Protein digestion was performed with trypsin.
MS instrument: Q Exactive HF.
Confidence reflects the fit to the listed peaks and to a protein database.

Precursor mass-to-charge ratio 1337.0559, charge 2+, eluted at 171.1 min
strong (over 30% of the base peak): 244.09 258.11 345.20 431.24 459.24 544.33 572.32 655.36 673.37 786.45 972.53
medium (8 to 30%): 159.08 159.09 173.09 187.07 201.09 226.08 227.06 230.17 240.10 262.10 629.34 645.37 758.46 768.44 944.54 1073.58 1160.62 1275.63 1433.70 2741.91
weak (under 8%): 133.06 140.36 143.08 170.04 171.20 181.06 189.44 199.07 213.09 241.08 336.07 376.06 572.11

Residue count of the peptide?
It contains 23 residues.

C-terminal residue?
Asparagine, i.e. N.

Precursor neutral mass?
2672.097 Da, calculated as (m/z − 1.00728) × 2.

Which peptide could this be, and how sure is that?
{"[TMT6plex]-DNLTLWTSDSAGEEC[Methylthio]DAAEGAEN": "99%"}

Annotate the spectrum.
[(133.06, "y1+"), (143.08, "internal AA"), (159.08, "internal SA"), (159.09, "immonium W"), (173.09, "internal AE-CO"), (187.07, "internal GE"), (201.09, "internal AE"), (230.17, "cleaved tag"), (240.10, "internal AGE-H2O"), (244.09, "y2-H2O+"), (258.11, "internal AGE"), (262.10, "y2+"), (336.07, "internal C[Methylthio]DA"), (345.20, "b1+"), (431.24, "a2+"), (459.24, "b2+"), (544.33, "a3+"), (572.32, "b3+"), (645.37, "a4+"), (655.36, "b4-H2O+"), (673.37, "b4+"), (758.46, "a5+"), (768.44, "b5-H2O+"), (786.45, "b5+"), (944.54, "a6+"), (972.53, "b6+"), (1073.58, "b7+"), (1160.62, "b8+"), (1275.63, "b9+"), (1433.70, "b11+")]

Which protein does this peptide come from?
14-3-3 protein theta (Ywhaq, P68254, Mus musculus), residues 223 to 245 (shared; other genes: 1).

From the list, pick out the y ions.
y1 and y2.

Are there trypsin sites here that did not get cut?
The peptide contains none.